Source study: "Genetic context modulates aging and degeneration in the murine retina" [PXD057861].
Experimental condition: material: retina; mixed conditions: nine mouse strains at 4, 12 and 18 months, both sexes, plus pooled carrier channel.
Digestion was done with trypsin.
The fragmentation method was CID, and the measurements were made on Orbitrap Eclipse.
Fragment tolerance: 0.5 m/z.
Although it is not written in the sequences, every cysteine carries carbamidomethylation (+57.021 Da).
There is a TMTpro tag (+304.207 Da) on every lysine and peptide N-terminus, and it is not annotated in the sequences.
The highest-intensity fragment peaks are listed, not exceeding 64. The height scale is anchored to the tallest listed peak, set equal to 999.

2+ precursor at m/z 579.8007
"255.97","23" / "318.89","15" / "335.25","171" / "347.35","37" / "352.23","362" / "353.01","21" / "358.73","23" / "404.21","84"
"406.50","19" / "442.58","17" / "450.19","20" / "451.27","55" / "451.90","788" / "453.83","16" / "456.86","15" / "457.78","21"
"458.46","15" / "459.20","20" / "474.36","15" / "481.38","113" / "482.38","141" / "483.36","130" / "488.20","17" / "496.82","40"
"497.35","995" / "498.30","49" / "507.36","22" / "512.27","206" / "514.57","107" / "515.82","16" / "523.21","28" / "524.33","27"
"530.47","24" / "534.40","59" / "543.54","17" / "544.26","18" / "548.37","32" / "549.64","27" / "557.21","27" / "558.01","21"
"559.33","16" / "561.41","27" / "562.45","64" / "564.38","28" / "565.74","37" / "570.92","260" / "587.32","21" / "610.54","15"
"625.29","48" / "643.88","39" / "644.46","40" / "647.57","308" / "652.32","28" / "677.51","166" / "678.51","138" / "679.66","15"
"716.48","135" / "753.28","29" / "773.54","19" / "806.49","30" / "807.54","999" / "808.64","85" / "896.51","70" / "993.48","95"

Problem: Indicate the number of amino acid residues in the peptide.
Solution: The peptide is 7 residues long.

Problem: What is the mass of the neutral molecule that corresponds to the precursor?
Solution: 1157.587 Da [(m/z − 1.00728) × 2].

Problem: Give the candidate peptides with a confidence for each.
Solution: TGALCWF
Probability: 95%

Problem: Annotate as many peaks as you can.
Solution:
b5 807.54
y2 352.23
b4 647.57
parent-H2O²⁺ 570.92
y3 512.27
y2-NH3 335.25
b6 993.48
b5 13C 808.64
b3 534.40
y4 625.29

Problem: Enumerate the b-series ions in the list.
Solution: b3, b4, b5 and b6.

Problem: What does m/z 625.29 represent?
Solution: The signal at m/z 625.29 is annotated y4: the last 4 residues (LCWF), charge 1+.

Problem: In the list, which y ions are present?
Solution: y2, y3 and y4.